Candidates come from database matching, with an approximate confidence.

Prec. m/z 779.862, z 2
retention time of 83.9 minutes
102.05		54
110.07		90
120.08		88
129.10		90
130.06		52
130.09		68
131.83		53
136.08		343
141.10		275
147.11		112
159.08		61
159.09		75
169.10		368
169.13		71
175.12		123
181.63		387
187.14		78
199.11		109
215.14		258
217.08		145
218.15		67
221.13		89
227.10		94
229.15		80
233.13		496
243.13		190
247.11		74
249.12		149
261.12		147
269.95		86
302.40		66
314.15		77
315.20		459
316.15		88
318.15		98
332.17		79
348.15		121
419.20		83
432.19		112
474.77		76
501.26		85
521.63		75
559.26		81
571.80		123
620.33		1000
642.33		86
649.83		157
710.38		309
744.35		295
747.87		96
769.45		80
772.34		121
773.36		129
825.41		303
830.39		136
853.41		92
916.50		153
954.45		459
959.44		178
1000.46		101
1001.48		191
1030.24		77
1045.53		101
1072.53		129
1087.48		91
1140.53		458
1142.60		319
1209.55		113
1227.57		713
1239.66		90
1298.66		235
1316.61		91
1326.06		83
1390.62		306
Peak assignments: {"102.05": "imm(E)", "136.08": "imm(Y)", "141.10": "a2+", "159.09": "imm(W)", "169.10": "b2+", "175.12": "y1+", "314.15": "b3-H2O+", "332.17": "b3+", "348.15": "int(PYS)", "419.20": "b4+", "710.38": "y6+", "744.35": "y12++", "825.41": "y7+", "954.45": "y8+", "1140.53": "y9+", "1209.55": "y10-H2O+", "1227.57": "y10+", "1390.62": "y11+"}
Candidate: APYSWEDASYLTR (very strong, 99%)
Mods: none; Elemental formula: C71H99N17O23; Theoretical neutral mass: 1557.7100 Da; Matched intensity: 36%; Precursor neutral mass: 1557.709 Da; Order not fixed by the main ion series: A8-T12
Probable co-eluting peptide: M[+15.9949]GINPIMM[+15.9949]SAGELESGNAGEPAK, charge 3, m/z 779.36; its peaks: y1+ 147.11, y2+ 218.15, y3+ 315.20, b3+ 318.15, b4+ 432.19, b6+ 642.33, y10+ 959.44, y11+ 1072.53

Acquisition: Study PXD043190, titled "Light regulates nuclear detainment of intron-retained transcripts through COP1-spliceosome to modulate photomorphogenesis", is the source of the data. The sample was obtained from Arabidopsis thaliana. Protein cleavage by trypsin. Recorded with HCD fragmentation (instrument: Orbitrap Fusion).